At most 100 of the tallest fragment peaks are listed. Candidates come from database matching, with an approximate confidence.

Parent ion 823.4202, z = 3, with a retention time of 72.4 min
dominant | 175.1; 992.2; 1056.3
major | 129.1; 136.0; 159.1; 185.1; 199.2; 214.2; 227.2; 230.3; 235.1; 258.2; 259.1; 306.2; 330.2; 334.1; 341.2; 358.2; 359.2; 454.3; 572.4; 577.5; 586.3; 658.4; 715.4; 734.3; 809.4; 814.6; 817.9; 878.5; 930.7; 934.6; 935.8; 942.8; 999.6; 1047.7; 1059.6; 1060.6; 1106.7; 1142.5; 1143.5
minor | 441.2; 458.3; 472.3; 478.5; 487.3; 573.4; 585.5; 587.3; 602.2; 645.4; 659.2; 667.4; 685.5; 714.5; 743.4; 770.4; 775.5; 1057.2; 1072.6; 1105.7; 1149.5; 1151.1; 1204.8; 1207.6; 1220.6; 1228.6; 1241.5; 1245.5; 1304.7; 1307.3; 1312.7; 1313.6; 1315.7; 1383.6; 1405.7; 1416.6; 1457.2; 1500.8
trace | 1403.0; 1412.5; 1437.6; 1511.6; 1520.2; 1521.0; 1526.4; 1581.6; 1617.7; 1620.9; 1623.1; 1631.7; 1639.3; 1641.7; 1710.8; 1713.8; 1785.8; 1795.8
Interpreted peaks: imm(Y) = 136.0, imm(W) = 159.1, y1 = 175.1, b3 = 259.1, a4 = 330.2, b4-17 = 341.2, b4 = 358.2, a5 = 458.3, b9^2 = 472.3, y3 = 478.5, y4 = 577.5, b12^2 = 658.4, y5 or b7 = 714.5, y18^3 = 775.5, y14^2 = 934.6, y15^2 = 992.2, y16^2 = 1056.3, y17^2 = 1105.7, b12 = 1315.7, y10-17 = 1437.6
Call: SGNVKDLTQAWDLYYHVFRR (secure, 99%)
PTMs: none
Monoisotopic mass: 2467.2397 Da
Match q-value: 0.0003
Source protein: Serine/threonine-protein kinase mTOR (MTOR, P42345)
Taxon: Homo sapiens
Observed mass: 2467.239 Da

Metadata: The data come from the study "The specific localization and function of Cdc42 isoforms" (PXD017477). Species sampled: Homo sapiens. Conditions of this sample: strain: HEK; material: cell lysate; extract: GFP-Trap immunoprecipitation, on-bead trypsin/LysC digest; time: 2 days after transfection. The digesting enzyme was trypsin. Mass spectrometer Orbitrap Fusion, fragmentation HCD. Fragments were measured at unit resolution, so match them within 0.5 m/z.